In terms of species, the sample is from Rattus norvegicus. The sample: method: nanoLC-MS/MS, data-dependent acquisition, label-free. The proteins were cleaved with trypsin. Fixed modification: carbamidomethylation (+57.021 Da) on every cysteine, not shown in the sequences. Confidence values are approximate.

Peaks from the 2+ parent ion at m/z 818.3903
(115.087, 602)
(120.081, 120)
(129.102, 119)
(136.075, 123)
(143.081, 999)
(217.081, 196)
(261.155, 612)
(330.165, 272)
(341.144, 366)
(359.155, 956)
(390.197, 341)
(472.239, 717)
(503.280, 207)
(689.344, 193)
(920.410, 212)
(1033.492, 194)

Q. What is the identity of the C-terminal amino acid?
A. Lysine (K)

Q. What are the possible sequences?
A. [+43.0058]-VTDLMLCAGELEGGK
Probability correct: 90%

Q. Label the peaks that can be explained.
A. 261.155 = y3+ | 390.197 = y4+ | 503.280 = y5+ | 689.344 = y7+ | 920.410 = y9+ | 1033.492 = y10+ | 143.081 = b1+ | 359.155 = b3+ | 472.239 = b4+ | 129.102 = y1-H2O+ | 341.144 = b3-H2O+ | 115.087 = a1+ | 217.081 = internal TD | 330.165 = internal TDL

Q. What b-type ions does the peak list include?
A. b1, b3 and b4.

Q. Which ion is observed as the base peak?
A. m/z 143.081 is labelled b1+, which refers to the first residue (V), charge 1+.